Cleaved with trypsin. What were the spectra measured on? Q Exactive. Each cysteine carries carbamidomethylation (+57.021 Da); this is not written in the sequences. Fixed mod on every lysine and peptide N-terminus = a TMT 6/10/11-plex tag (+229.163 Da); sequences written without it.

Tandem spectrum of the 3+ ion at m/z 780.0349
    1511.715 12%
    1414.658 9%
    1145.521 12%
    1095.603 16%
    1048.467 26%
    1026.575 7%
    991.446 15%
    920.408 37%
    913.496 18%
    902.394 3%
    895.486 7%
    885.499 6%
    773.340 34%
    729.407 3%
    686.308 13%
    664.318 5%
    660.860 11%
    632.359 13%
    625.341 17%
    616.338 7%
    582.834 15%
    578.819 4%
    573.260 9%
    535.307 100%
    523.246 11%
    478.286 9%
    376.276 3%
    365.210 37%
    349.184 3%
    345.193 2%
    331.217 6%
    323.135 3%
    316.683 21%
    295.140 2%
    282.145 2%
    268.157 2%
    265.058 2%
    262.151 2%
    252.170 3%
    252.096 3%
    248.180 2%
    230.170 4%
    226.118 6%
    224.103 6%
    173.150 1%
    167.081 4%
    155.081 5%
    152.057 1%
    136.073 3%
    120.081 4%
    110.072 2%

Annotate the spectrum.
y2 (262.151); y3 (349.184); y5 (523.246); y6 (686.308); y7 (773.340); y8 (920.408); y9 (991.446); y10 (1048.467); y11 (1145.521); y11(2+) (573.260); y17(2+) (902.394); b1 (331.217); b2 (478.286); b3 (535.307); b4 (632.359); b5 (729.407); b7 (913.496); b8 (1026.575); y13-98(2+) (664.318); y14-98 (1414.658); y15-98 (1511.715); b7-18 (895.486); b9-98 (1095.603); a7 (885.499); int GP (155.081); int PGA (226.118); int S[Phospho]P (265.058); int PPS (282.145); Imm-F (120.081); Imm-Y (136.073); cleaved tag (230.170)

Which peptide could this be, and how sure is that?
TFGPPPSLS[Phospho]PGAFSYSSSSR (prob. 0.99)

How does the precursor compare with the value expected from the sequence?
m/z calculated: 780.0367. Resulting error: -2.2 ppm.